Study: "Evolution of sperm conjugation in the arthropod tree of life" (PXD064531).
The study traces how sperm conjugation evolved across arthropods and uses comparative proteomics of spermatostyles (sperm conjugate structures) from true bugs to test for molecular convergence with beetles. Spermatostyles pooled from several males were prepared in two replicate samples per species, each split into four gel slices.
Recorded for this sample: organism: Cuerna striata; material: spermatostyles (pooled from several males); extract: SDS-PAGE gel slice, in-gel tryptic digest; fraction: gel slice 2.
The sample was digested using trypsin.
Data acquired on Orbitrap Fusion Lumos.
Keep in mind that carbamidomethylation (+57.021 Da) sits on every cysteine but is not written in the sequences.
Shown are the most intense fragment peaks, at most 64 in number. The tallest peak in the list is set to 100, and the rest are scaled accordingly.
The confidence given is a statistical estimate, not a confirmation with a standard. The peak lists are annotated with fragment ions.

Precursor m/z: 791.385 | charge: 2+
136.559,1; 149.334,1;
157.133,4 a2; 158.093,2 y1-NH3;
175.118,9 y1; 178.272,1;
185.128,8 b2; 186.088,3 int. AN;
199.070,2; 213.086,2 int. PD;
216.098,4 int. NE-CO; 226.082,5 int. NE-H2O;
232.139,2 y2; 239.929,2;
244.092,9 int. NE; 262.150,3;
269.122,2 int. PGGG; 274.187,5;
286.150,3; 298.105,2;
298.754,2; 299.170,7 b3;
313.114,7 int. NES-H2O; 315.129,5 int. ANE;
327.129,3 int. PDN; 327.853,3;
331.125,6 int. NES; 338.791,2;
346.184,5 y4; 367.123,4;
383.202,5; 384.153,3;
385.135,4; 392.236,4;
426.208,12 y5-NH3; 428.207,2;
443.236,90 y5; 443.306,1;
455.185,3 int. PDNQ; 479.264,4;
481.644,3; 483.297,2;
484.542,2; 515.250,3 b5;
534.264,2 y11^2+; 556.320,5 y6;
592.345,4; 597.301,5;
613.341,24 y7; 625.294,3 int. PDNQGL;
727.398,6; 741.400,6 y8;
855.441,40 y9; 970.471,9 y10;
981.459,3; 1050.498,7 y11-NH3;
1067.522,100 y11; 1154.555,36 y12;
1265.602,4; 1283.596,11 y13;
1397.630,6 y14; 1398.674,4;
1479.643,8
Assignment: IANESPDNQGLPGGGR - 99%
PTMs: none
Molecular formula: C64H104N22O25
Theoretical neutral mass: 1580.7543 Da
Explained intensity: 82%
Residues whose order the peaks leave open: I1-A2